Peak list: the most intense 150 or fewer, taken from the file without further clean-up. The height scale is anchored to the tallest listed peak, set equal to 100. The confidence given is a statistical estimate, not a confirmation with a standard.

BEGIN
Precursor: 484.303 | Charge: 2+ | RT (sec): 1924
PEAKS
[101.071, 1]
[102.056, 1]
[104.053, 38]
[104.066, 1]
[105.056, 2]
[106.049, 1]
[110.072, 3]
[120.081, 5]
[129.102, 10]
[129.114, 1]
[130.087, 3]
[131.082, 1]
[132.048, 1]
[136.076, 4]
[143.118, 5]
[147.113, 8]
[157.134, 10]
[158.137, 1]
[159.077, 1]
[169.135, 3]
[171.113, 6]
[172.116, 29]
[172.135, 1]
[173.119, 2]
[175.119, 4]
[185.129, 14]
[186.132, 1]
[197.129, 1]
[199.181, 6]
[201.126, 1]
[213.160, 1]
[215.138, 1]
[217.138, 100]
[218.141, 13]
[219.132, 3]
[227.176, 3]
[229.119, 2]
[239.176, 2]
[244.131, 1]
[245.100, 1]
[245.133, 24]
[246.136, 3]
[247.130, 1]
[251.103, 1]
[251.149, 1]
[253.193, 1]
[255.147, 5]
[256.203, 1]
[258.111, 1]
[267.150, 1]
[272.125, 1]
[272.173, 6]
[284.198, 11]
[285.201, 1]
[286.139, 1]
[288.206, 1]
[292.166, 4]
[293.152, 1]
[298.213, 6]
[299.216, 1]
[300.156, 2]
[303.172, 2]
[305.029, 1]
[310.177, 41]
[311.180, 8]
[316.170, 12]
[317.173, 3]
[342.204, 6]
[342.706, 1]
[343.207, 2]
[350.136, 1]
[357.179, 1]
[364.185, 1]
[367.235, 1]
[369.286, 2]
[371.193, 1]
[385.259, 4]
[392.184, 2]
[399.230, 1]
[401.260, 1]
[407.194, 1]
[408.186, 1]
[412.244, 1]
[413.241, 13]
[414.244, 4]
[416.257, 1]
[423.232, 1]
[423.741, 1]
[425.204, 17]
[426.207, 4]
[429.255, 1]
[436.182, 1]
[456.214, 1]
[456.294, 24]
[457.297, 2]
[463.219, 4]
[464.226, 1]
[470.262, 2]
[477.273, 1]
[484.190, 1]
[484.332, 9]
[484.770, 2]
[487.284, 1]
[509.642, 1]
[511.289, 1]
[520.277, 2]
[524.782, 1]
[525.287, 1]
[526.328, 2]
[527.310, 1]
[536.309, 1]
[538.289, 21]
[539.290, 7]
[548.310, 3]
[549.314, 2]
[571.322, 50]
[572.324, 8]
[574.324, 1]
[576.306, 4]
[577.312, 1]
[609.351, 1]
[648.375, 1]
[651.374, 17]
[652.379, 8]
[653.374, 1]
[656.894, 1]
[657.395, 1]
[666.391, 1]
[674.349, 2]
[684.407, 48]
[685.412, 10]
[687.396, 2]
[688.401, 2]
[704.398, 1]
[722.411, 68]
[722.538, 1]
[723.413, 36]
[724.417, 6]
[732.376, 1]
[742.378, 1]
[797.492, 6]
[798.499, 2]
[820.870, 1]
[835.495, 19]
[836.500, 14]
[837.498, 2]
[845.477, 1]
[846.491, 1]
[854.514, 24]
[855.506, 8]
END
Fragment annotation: 571.322 -> y5, 684.407 -> y6, 456.294 -> y4, 854.514 -> y8, 413.241 -> int IIDA, 284.198 -> b3, 685.412 -> y6 isotope, 572.324 -> y5 isotope, 272.173 -> y2, 797.492 -> y7, 171.113 -> b2, 342.204 -> int IID, 143.118 -> a2, 255.147 -> y2-NH3, 414.244 -> int IIDA isotope, 385.259 -> y3, 175.119 -> y1, 457.297 -> y4 isotope, 300.156 -> int IDA, 343.207 -> int IID isotope, 798.499 -> y7 isotope, 285.201 -> b3 isotope, 256.203 -> a3, 666.391 -> y6-H2O, 129.114 -> immonium R
First choice: LGIIDALPR
Estimated confidence: almost certain
Chemical formula: C44H78N12O12 | Calculated mass: 966.5862 Da | Intensity explained: 26% | Bond coverage: 8 of 8 | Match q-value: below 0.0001 | Protein: Threonine synthase (thrC, Q726E3) | Protein positions: 274-282 | Protein's organism: Nitratidesulfovibrio vulgaris | Neutral mass: 966.591 Da | Residues the ladder does not order: none
Looks chimeric with: MLAILDYK (2+), giving 147.113 -> y1, 245.133 -> b2, 310.177 -> y2, 316.170 -> b3, 425.204 -> y3, 429.255 -> b4, 538.289 -> y4, 651.374 -> y5, 722.411 -> y6, 835.495 -> y7

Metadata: Species in the dataset: Nitratidesulfovibrio vulgaris str. Hildenborough and Methanococcus maripaludis S2. Sample details: material: whole cells; medium: CCMA medium, anaerobic, 37 °C; time: stationary phase. Proteins were subjected to digestion with trypsin. The spectra come from Orbitrap Exploris 480, and fragmentation was by HCD.